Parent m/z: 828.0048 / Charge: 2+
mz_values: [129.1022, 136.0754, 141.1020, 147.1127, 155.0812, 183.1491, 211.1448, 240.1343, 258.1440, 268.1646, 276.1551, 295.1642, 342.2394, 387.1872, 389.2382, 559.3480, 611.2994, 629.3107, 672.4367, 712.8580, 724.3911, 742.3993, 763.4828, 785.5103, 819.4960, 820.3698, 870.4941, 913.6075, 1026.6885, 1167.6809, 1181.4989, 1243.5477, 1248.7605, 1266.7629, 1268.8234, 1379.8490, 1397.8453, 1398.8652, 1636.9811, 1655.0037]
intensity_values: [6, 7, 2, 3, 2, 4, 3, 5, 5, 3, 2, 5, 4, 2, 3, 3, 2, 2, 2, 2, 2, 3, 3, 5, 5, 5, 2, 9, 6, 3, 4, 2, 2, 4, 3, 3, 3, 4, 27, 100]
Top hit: EKEELLKLIAVLEK
Probability: 99%
PTMs: none; Theoretical neutral mass: 1653.9917 Da; Error: +2.0 ppm; Share of listed intensity explained: 72%; Bond coverage: 12 of 13; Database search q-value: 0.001; Source protein: Tax1-binding protein 1 (TAX1BP1, Q86VP1); Position in protein: 160-173; Neutral mass: 1653.995 Da; Order not shown by the fragments: E4-L5
Explained peaks:
129.1022,y1-H2O
147.1127,y1
240.1343,b2-H2O
258.1440,b2
276.1551,y2
387.1872,b3
389.2382,y3
559.3480,y5
611.2994,b5-H2O
629.3107,b5
672.4367,y6
724.3911,b6-H2O
742.3993,b6
763.4828,y13++
785.5103,y7
819.4960,precursor-NH3++
870.4941,b7
913.6075,y8
1026.6885,y9
1167.6809,b10
1248.7605,b11-H2O
1266.7629,b11
1268.8234,y11
1379.8490,b12
1397.8453,y12
1655.0037,precursor

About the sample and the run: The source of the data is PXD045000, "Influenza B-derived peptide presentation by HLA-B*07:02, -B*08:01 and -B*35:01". The sample was sourced from Homo sapiens. Sample conditions: strain: C1R.B*07:02; material: B-lymphoblastoid cells; genotype: transfected with HLA-B*07:02; treatment: uninfected; extract: HLA class I peptides immunopurified with W6/32 antibody; fraction: pool 7. The samples were not digested with a protease. The peptides were measured on Q Exactive.